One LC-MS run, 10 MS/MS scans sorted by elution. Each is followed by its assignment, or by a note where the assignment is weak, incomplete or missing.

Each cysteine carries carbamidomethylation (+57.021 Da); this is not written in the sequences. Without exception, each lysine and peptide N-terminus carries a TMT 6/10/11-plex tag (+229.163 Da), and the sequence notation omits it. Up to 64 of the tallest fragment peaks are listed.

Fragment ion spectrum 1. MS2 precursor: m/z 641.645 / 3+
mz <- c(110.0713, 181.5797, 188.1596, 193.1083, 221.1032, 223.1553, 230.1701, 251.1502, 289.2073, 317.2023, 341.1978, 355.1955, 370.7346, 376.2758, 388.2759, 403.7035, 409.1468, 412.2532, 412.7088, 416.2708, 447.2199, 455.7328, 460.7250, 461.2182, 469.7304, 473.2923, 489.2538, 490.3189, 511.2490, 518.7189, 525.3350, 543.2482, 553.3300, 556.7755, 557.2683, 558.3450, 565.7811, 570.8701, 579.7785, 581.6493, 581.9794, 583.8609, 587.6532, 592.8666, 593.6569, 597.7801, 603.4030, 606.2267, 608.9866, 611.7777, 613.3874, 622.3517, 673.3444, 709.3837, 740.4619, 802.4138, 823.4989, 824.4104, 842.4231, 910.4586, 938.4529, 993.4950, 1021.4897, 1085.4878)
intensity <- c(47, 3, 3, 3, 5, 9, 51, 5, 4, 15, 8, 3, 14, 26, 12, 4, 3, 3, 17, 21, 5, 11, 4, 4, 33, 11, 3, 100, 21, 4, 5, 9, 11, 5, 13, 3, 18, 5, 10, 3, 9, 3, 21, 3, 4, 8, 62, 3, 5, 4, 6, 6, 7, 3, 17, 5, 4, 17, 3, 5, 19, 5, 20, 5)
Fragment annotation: 110.0713 [imm H], 223.1553 [int HI-CO], 230.1701 [cleaved tag], 251.1502 [int HI], 289.2073 [a1], 317.2023 [b1], 355.1955 [b5-H3PO4++], 370.7346 [y4++], 376.2758 [y1], 388.2759 [a2], 412.7088 [b6-H3PO4++], 416.2708 [b2], 469.7304 [b7-H3PO4++], 473.2923 [y2-NH3], 490.3189 [y2], 518.7189 [b7++], 525.3350 [a3], 543.2482 [b8-H3PO4++], 553.3300 [b3], 603.4030 [y3], 608.9866 [precursor-H3PO4+++], 611.7777 [b9-H3PO4++], 622.3517 [b4-H3PO4], 709.3837 [b5-H3PO4], 740.4619 [y4], 823.4989 [y5-CH4SO], 824.4104 [b6-H3PO4], 938.4529 [b7-H3PO4], 1085.4878 [b8-H3PO4]
Candidate: SVHS[+79.9663]SDNM[+15.9949]HINK 70%; alternatively SVHSS[+79.9663]DNM[+15.9949]HINK 30%

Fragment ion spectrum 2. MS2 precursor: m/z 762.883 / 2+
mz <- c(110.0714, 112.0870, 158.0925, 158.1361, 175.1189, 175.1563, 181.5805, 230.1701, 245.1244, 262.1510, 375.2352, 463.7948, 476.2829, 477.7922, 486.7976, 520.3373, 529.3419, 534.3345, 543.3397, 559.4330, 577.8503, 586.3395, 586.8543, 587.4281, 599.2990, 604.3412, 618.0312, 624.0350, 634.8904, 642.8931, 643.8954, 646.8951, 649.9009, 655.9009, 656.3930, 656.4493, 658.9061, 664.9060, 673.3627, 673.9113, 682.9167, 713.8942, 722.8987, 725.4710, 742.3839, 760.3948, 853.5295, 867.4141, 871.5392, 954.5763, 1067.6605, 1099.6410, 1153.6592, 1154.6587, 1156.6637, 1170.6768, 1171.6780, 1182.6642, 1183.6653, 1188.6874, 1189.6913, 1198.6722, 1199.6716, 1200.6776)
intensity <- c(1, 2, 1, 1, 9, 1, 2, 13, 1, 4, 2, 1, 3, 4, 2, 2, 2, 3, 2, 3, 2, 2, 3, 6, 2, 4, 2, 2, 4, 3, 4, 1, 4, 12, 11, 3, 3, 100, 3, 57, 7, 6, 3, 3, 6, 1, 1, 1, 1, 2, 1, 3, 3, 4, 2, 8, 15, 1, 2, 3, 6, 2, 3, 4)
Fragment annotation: 112.0870 [imm R-NH3], 158.0925 [y1-NH3], 175.1189 [y1], 230.1701 [cleaved tag], 245.1244 [y2-NH3], 262.1510 [y2], 375.2352 [y3], 476.2829 [y4], 559.4330 [a1], 587.4281 [b1], 604.3412 [y5], 656.4493 [b2-H3PO4], 673.3627 [y6-H3PO4], 713.8942 [precursor-H3PO4++]
Candidate: KS[+79.9663]S[+79.9663]QTISR 85%

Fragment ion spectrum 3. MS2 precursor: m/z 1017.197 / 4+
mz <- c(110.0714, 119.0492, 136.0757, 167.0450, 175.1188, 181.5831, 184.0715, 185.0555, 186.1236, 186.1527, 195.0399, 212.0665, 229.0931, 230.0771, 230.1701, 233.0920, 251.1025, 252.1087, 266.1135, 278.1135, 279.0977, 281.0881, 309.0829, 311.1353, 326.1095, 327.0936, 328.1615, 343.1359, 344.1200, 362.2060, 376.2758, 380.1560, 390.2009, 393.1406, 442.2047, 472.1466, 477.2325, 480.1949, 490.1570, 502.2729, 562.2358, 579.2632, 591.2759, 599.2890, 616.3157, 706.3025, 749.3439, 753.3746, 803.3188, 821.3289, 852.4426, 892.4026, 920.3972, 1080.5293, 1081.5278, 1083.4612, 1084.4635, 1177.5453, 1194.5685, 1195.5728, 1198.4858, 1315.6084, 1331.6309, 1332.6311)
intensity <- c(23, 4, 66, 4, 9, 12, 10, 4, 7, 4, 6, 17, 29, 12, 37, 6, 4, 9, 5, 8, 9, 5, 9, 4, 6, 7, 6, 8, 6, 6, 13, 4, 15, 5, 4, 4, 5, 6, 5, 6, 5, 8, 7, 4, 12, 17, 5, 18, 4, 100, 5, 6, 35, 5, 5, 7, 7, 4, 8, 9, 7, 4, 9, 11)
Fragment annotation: 110.0714 [imm H], 136.0757 [imm Y], 175.1188 [y1], 229.0931 [int NN], 230.0771 [int ND], 230.1701 [cleaved tag], 251.1025 [int YD-CO], 252.1087 [int HN], 278.1135 [int YN], 279.0977 [int YD], 328.1615 [int NNV], 343.1359 [int NNN], 344.1200 [int DNN], 362.2060 [a1], 390.2009 [b1], 393.1406 [int YDN], 442.2047 [int NNNV], 477.2325 [b2], 480.1949 [int HNNN], 502.2729 [y4], 591.2759 [b3], 599.2890 [y5-NH3], 616.3157 [y5], 706.3025 [b4], 753.3746 [y6], 803.3188 [b5-H2O], 821.3289 [b5], 852.4426 [y7], 892.4026 [a6], 920.3972 [b6], 1080.5293 [y9], 1081.5278 [y9 isotope], 1083.4612 [b7], 1084.4635 [b7 isotope], 1177.5453 [y10-NH3], 1194.5685 [y10], 1195.5728 [y10 isotope], 1198.4858 [b8], 1331.6309 [y11], 1332.6311 [y11 isotope]
Candidate: CSNDDVYDNNVYNNNVYDNNVHNNNVHNNNVR 99%

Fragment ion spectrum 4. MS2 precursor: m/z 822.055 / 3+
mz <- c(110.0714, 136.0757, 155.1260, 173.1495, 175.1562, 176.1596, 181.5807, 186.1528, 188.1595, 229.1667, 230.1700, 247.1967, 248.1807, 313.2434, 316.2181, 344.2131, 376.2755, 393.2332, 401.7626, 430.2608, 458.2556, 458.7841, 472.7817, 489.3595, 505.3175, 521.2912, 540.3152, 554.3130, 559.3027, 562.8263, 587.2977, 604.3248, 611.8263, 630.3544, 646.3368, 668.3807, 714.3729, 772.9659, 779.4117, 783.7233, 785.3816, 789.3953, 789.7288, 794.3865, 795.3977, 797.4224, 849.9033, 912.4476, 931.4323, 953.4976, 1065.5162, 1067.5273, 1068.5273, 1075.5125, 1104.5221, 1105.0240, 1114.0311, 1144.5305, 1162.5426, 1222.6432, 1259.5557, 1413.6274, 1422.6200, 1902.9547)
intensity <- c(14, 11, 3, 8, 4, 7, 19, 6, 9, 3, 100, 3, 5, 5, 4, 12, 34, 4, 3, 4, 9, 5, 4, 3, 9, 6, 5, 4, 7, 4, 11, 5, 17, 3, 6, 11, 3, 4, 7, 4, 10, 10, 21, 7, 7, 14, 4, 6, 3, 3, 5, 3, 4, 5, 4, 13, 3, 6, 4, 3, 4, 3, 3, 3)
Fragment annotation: 136.0757 [imm Y], 230.1700 [cleaved tag], 316.2181 [a1], 344.2131 [b1], 376.2755 [y1], 430.2608 [a2], 458.2556 [b2], 472.7817 [b4++], 505.3175 [y2], 554.3130 [b5++], 559.3027 [a3], 587.2977 [b3], 611.8263 [b6++], 646.3368 [b7-H3PO4++], 668.3807 [y3], 779.4117 [y4-H2O], 785.3816 [b9-H3PO4++], 789.3953 [precursor-H3PO4+++], 789.7288 [precursor-H3PO4+++ isotope], 797.4224 [y4], 849.9033 [b10-H3PO4++], 912.4476 [y5], 931.4323 [b11-H3PO4++], 1075.5125 [y6], 1144.5305 [y7-H3PO4], 1222.6432 [b6], 1259.5557 [y8-H3PO4], 1422.6200 [y9-H3PO4]
Candidate: NNEKYDS[+79.9663]YDEYEK 99%

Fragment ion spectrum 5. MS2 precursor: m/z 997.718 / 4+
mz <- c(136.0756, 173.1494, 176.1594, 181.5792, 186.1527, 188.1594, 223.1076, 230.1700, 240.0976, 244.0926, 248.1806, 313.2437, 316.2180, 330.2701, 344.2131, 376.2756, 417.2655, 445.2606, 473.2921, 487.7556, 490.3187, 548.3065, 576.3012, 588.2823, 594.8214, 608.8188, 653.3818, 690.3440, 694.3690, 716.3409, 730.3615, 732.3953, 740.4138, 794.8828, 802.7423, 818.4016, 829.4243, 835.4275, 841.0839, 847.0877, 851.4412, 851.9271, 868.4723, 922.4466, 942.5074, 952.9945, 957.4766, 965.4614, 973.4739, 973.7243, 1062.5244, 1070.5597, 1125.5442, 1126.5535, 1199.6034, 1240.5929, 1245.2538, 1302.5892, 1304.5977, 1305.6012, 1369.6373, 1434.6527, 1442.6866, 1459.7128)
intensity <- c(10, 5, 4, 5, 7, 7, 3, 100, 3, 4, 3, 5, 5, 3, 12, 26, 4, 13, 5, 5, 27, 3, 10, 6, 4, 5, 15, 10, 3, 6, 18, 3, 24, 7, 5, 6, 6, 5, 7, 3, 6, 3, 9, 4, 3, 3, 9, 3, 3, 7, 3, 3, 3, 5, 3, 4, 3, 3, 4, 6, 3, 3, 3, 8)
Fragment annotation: 136.0756 [imm Y], 230.1700 [cleaved tag], 244.0926 [int QD], 316.2180 [a1], 344.2131 [b1], 376.2756 [y1], 417.2655 [a2], 445.2606 [b2], 473.2921 [y2-NH3], 487.7556 [b6++], 490.3187 [y2], 548.3065 [a3], 576.3012 [b3], 608.8188 [b8++], 653.3818 [y3], 690.3440 [b4], 730.3615 [b10++], 740.4138 [y4], 794.8828 [b11++], 818.4016 [b5], 868.4723 [y5], 957.4766 [b6-NH3], 1070.5597 [b7-NH3], 1126.5535 [y7], 1199.6034 [b8-NH3], 1240.5929 [y8], 1369.6373 [y9], 1442.6866 [b10-NH3], 1459.7128 [b10]
Candidate: NTMNQRLEQDELKYS[+79.9663]DDENEEQSYNK 45%; alternatively NTMNQRLEQDELKY[+79.9663]SDDENEEQSYNK 45%; alternatively NTMNQRLEQDEIKY[+79.9663]SDDENEEQSYNK 5%

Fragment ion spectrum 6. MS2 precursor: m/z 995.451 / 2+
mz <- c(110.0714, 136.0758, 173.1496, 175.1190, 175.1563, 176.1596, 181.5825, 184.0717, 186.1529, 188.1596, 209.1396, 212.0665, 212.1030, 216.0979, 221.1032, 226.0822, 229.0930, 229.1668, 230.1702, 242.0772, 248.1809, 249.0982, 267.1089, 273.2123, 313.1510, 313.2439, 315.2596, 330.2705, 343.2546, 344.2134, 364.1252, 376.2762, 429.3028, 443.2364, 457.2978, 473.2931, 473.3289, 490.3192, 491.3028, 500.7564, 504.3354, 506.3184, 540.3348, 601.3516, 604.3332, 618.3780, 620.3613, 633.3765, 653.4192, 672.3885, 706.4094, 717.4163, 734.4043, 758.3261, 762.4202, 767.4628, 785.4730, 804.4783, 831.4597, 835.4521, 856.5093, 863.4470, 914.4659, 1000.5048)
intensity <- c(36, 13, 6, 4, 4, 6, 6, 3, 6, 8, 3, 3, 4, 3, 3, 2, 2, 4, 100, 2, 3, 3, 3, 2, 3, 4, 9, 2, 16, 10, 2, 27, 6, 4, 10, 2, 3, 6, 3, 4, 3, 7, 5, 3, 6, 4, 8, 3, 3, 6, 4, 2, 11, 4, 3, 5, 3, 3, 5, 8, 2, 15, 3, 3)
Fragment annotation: 175.1190 [y1], 230.1702 [cleaved tag], 315.2596 [a1], 343.2546 [b1], 443.2364 [y4-CH4SO], 672.3885 [b4], 767.4628 [b5-H2O], 785.4730 [b5], 856.5093 [b6]
Candidate: ISNQIAVDMS[+79.9663]DNM[+15.9949]AR 45%; alternatively ISNQIAVDM[+15.9949]S[+79.9663]DNMAR 45%

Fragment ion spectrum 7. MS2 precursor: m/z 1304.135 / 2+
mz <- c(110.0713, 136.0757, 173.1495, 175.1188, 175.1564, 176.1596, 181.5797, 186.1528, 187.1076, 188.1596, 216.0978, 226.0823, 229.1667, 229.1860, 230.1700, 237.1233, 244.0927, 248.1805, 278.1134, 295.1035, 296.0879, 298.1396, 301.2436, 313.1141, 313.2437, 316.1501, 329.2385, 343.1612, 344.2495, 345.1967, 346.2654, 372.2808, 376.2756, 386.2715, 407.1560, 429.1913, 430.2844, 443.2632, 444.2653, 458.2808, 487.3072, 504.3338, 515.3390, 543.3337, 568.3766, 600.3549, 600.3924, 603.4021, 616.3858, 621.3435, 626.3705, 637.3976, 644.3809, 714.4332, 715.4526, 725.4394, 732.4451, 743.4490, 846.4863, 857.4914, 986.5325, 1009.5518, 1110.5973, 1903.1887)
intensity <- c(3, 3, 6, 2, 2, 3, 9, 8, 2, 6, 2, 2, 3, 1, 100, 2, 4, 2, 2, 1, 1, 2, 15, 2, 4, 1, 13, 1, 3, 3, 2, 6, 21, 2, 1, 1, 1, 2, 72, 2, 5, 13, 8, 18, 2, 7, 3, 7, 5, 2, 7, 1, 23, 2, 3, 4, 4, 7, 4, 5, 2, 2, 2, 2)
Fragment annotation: 136.0757 [imm Y], 216.0978 [int NT], 226.0823 [int NE-H2O], 230.1700 [cleaved tag], 244.0927 [int NE], 278.1134 [int YN], 298.1396 [int DVT-H2O], 301.2436 [a1], 316.1501 [int DVT], 329.2385 [b1], 343.1612 [int VNE], 376.2756 [y1], 407.1560 [int YNE], 444.2653 [b2], 487.3072 [y2-NH3], 504.3338 [y2], 515.3390 [a3], 543.3337 [b3], 603.4021 [y3], 616.3858 [a4], 626.3705 [b4-H2O], 644.3809 [b4], 714.4332 [y4-H2O], 715.4526 [a5], 725.4394 [b5-H2O], 732.4451 [y4], 743.4490 [b5], 846.4863 [y5], 857.4914 [b6], 986.5325 [b7], 1009.5518 [y6], 1110.5973 [y7]
Candidate: VDVTVNES[+79.9663]NTETYNEVQK 65%; alternatively VDVTVNESNT[+79.9663]ETYNEVQK 35%

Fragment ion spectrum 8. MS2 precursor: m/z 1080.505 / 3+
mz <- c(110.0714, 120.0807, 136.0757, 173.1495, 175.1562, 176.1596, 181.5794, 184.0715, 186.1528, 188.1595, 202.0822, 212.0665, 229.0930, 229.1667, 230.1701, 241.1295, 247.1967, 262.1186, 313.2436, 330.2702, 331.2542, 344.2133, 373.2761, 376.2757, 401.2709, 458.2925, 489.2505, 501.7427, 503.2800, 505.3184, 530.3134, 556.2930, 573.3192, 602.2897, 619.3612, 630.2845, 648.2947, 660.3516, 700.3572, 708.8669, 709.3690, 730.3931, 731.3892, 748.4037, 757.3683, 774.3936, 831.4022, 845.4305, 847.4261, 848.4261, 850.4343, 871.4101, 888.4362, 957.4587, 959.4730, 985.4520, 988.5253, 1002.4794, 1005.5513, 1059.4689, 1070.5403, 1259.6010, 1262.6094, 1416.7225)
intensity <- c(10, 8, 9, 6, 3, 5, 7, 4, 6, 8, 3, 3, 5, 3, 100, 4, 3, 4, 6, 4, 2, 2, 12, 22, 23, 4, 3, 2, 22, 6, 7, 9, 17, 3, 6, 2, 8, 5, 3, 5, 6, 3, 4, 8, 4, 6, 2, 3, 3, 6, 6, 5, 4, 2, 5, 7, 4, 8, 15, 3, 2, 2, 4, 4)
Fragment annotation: 110.0714 [imm H], 136.0757 [imm Y], 230.1701 [cleaved tag], 344.2133 [b1], 376.2757 [y1], 602.2897 [y2-NH3], 1416.7225 [b10]
Candidate: NILYNNNINNMNNDNINHDHY[+79.9663]K 50%; alternatively NILY[+79.9663]NNNINNMNNDNINHDHYK 5%; alternatively ETYEQKCQFSYPCINS[+79.9663]CEK at M+1 5%

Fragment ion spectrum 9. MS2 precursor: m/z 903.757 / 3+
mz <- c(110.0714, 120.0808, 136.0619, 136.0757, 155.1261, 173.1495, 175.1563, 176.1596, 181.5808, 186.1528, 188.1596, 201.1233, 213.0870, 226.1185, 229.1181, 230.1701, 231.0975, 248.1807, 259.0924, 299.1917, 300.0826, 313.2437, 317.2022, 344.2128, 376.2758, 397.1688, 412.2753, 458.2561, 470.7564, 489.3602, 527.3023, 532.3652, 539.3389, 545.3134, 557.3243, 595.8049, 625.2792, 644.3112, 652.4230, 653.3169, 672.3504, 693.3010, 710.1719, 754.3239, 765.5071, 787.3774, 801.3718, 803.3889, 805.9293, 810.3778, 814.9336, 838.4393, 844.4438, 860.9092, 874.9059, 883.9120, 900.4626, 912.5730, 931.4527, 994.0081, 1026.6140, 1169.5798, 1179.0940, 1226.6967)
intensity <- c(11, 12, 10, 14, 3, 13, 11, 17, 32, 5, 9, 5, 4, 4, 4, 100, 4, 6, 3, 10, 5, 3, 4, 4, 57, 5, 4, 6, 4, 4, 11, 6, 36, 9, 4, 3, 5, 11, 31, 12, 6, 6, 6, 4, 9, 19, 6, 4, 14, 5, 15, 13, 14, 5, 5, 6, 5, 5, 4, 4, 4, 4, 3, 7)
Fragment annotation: 120.0808 [imm F], 136.0757 [imm Y], 230.1701 [cleaved tag], 376.2758 [y1], 397.1688 [b1], 412.2753 [b2-H3PO4], 470.7564 [b6-H3PO4++], 527.3023 [b3-H3PO4], 539.3389 [y2], 625.2792 [b3], 652.4230 [y3], 693.3010 [b9-H3PO4++], 754.3239 [b4], 765.5071 [y4], 912.5730 [y5], 994.0081 [y14-H3PO4++], 1026.6140 [y6], 1226.6967 [y8]
Candidate: S[+79.9663]LDEQRYS[+79.9663]DAENFIIYK 75%; alternatively S[+79.9663]LDEQRY[+79.9663]SDAENFIIYK 20%

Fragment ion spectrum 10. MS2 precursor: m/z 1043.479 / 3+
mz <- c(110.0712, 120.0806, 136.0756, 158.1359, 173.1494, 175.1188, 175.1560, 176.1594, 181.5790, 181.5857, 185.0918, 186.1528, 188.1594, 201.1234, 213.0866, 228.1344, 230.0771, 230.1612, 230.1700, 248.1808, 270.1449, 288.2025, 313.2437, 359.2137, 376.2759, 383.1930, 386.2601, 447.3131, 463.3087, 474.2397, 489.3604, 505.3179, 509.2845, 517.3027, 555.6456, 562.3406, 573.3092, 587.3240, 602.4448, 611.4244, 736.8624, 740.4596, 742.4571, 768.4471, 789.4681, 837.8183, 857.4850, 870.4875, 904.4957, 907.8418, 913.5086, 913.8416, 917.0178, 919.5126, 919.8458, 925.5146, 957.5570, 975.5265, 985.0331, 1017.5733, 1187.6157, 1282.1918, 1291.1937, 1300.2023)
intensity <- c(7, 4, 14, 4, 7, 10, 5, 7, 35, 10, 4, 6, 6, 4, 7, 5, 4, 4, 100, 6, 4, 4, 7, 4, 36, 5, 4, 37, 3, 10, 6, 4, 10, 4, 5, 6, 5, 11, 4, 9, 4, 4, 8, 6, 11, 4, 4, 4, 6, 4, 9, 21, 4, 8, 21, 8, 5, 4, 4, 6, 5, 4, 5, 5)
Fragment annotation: 136.0756 [imm Y], 175.1188 [y1], 230.1700 [cleaved tag], 288.2025 [y2], 509.2845 [b5++], 742.4571 [y6], 857.4850 [y7]
Candidate: KEEGDSSNNS[+79.9663]LY[+79.9663]DDVDNILNIR 15%; alternatively KEEGDS[+79.9663]SNNSLY[+79.9663]DDVDNILNIR 10%; alternatively KEEGDSS[+79.9663]NNSLY[+79.9663]DDVDNILNIR 10%; alternatively KEEGDS[+79.9663]SNNS[+79.9663]LYDDVDNILNIR 5%

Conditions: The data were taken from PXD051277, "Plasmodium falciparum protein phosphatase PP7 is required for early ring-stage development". Sample source (organism): Plasmodium falciparum 3D7. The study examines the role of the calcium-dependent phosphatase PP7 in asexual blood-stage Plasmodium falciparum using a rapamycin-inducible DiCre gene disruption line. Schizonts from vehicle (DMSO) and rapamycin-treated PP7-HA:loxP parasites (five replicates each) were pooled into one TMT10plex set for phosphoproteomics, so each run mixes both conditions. Sample details: strain: 3D7 DiCre PP7-HA:loxP; material: schizonts (saponin-lysed parasite pellet); medium: RPMI 1640 with Albumax II in human erythrocytes; extract: SMOAC phosphopeptide enrichment, basic reversed-phase fractionation; tmt channels: vehicle (DMSO) vs rapamycin-induced PP7 disruption, 5 each; fraction: fraction 4. The digest was prepared with trypsin. How were the spectra acquired? On Orbitrap Eclipse, using HCD.